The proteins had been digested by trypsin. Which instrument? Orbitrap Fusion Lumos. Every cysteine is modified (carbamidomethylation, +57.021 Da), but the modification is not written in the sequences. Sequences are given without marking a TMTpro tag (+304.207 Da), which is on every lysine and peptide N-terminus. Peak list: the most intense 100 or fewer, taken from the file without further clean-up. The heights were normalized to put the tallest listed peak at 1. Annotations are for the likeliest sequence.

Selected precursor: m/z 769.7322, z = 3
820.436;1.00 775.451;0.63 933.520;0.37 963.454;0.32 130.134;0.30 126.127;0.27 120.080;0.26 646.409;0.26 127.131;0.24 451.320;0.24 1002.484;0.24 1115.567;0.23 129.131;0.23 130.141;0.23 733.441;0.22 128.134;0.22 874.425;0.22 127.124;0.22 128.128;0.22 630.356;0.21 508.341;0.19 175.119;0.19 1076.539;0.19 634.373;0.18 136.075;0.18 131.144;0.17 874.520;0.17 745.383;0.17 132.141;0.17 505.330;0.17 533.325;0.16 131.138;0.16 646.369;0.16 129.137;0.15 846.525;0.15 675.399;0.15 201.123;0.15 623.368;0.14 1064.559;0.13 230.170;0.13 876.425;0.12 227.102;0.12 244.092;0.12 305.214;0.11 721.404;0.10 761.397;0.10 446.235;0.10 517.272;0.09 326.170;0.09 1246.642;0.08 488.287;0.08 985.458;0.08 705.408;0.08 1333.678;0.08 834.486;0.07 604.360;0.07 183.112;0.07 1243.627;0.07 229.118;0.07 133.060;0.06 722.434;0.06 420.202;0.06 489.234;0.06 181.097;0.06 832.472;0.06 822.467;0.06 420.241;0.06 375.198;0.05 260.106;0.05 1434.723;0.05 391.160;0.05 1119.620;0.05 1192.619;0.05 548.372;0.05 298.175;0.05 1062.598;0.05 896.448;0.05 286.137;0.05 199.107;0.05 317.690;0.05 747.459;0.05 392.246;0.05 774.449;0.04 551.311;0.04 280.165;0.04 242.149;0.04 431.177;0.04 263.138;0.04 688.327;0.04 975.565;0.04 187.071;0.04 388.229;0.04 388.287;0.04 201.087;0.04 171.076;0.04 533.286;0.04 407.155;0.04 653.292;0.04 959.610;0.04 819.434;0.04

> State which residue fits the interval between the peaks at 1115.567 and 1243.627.
The residue matching the gap of 128.060 is glutamine (Q), residue mass 128.059.

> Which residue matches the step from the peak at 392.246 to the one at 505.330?
They sit 113.084 apart, and that matches leucine or isoleucine (L/I) (residue mass 113.084).

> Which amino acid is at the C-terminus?
It is arginine (R).

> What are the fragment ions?
175.119 -> y1 +R, 375.198 -> y3 +AE, 446.235 -> y4 +A, 517.272 -> y5 +A, 630.356 -> y6 +L, 745.383 -> y7 +D, 874.425 -> y8 +E, 1002.484 -> y9 +Q, 1115.567 -> y10 +L, 1243.627 -> y11 +Q, 392.246 -> b1 +S, 505.330 -> b2 +L, 634.373 -> b3 +E, 705.408 -> b4 +A, 820.436 -> b5 +D, 933.520 -> b6 +L, 1064.559 -> b7 +M, 1192.619 -> b8 +Q, 985.458 -> y9-NH3, 305.214 -> cleaved tag, 126.127 -> reporter ion, 127.124 -> reporter ion, 127.131 -> reporter ion, 128.128 -> reporter ion, 128.134 -> reporter ion, 129.131 -> reporter ion, 129.137 -> reporter ion, 130.134 -> reporter ion, 130.141 -> reporter ion, 131.138 -> reporter ion, 131.144 -> reporter ion, 132.141 -> reporter ion

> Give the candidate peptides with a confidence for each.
{"SLEADLMQLQEDLAAAER": "99%"}

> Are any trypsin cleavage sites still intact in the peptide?
Zero missed sites.